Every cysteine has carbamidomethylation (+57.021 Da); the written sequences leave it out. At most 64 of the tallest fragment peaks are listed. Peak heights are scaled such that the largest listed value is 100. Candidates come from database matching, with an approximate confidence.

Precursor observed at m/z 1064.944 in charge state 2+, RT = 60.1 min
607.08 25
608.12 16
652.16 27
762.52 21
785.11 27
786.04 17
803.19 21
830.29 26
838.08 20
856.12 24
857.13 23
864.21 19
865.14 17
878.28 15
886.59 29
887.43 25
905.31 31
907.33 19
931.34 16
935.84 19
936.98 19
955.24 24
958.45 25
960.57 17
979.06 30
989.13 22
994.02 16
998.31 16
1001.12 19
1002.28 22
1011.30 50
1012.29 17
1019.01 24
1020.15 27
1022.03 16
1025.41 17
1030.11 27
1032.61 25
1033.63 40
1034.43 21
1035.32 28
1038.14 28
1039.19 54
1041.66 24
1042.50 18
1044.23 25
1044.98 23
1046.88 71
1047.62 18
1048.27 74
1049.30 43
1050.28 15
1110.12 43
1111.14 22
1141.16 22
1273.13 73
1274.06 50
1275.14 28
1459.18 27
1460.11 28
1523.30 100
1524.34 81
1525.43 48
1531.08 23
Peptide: EEVIQAWYMDDSDEDQR (prob. 99%)
Chemical formula: C89H129N23O36S | Theoretical neutral mass: 2127.8691 Da | Share of listed intensity explained: 23% | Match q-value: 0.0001
Ions assigned:
b6-H2O	652.16
b7-H2O	838.08
b7	856.12
y7	864.21
y15(2+)	935.84
y8	979.06
b8-H2O	1001.12
b8-NH3	1002.28
y9	1110.12
y9+i	1111.14
y10	1273.13
y10+i	1274.06
y11	1459.18
y11+i	1460.11

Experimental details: Untargeted LC-MS runs of samples labelled Opuntia (prickly pear cactus), in two groups coded E and EndoR that were acquired on different occasions. Proteolytic enzyme: trypsin. Which fragmentation method? CID. Fragment tolerance: 0.5 m/z.